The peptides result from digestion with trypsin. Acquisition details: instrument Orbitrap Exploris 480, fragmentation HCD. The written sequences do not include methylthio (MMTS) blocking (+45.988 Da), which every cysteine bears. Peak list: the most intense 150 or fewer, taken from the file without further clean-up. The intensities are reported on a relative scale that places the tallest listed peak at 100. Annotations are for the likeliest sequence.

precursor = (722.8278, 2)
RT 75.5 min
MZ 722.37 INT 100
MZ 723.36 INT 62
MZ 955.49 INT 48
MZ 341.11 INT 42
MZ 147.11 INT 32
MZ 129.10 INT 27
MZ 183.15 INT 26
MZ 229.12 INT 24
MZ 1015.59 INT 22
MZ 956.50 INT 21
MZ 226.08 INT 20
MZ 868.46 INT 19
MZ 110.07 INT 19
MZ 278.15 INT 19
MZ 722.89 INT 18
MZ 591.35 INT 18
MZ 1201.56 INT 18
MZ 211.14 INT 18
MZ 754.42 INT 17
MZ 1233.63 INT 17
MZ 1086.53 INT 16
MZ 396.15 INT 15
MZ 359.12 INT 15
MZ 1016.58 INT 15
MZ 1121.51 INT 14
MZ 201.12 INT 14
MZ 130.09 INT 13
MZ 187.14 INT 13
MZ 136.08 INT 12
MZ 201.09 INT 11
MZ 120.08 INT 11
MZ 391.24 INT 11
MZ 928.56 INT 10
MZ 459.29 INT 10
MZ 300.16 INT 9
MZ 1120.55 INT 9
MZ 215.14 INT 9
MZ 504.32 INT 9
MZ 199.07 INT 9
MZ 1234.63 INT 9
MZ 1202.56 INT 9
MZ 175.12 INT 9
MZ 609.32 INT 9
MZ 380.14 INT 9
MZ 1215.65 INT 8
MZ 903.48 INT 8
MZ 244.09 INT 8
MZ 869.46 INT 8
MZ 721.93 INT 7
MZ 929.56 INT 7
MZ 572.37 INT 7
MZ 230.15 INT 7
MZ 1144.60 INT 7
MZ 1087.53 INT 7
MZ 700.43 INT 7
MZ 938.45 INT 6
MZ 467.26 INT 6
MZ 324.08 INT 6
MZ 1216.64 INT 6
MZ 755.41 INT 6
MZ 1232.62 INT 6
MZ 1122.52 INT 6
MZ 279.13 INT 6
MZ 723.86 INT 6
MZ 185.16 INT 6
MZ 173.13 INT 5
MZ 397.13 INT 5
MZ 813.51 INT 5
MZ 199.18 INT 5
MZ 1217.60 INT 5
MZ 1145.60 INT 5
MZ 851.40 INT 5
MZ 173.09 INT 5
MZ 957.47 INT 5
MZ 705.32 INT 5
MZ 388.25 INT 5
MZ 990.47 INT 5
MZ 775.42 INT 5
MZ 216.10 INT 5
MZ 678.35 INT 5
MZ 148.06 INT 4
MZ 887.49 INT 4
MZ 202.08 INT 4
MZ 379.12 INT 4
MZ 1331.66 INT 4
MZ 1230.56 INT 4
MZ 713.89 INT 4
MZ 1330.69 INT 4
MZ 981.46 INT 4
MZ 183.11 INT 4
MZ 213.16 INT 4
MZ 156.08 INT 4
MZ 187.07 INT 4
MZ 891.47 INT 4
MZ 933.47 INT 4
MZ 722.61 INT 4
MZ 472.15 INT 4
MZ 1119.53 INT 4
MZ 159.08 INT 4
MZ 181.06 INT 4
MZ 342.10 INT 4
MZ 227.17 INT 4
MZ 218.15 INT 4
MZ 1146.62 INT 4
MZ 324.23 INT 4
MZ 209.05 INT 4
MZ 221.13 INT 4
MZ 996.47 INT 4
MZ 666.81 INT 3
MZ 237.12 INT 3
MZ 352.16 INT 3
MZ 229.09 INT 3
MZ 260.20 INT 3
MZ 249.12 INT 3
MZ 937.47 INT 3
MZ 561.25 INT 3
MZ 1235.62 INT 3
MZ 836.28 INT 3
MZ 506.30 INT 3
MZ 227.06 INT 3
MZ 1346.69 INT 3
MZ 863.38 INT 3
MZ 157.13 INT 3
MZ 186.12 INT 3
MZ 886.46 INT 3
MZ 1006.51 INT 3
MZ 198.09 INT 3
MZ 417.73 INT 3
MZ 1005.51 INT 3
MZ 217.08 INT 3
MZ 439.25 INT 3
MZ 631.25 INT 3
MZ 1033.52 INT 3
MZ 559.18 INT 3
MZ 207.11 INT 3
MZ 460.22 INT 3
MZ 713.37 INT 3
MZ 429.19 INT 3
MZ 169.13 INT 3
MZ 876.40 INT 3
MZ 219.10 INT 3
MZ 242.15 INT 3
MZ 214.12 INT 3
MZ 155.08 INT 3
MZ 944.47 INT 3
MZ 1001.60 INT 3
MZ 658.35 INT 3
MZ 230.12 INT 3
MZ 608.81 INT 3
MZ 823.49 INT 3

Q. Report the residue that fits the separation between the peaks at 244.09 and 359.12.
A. Delta = 115.03; match: aspartate (D) (residue mass 115.03).

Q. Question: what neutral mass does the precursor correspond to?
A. M = (m/z − 1.00728) × 2 = 1443.641 Da.

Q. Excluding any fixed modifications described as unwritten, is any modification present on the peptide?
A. No.

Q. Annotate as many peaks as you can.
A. 129.10: y1-H2O; 130.09: y1-NH3; 136.08: imm Y; 147.11: y1; 216.10: a2; 226.08: b2-H2O; 227.06: b2-NH3; 244.09: b2; 278.15: y2; 341.11: b3-H2O; 359.12: b3; 391.24: y3; 472.15: b4-H2O; 504.32: y4; 559.18: b5-H2O; 591.35: y5; 754.42: y6; 836.28: b7-H2O; 868.46: y7; 869.46: y7 isotope; 937.47: y8-H2O; 938.45: y8-NH3; 955.49: y8; 956.50: y8 isotope; 1086.53: y9; 1087.53: y9 isotope; 1201.56: y10; 1202.56: y10 isotope

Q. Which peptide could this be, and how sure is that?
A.
* ENDMSNYSLLMK: 99%

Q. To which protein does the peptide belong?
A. Sulfotransferase 2A1 (Sult2a1, P15709), residues 224 to 235 (not unique: other genes encoding it, 1).

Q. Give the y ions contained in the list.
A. y1, y2, y3, y4, y5, y6, y7, y8, y9 and y10.

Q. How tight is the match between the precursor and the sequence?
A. Theoretical m/z 722.8260; mass error +2.5 ppm.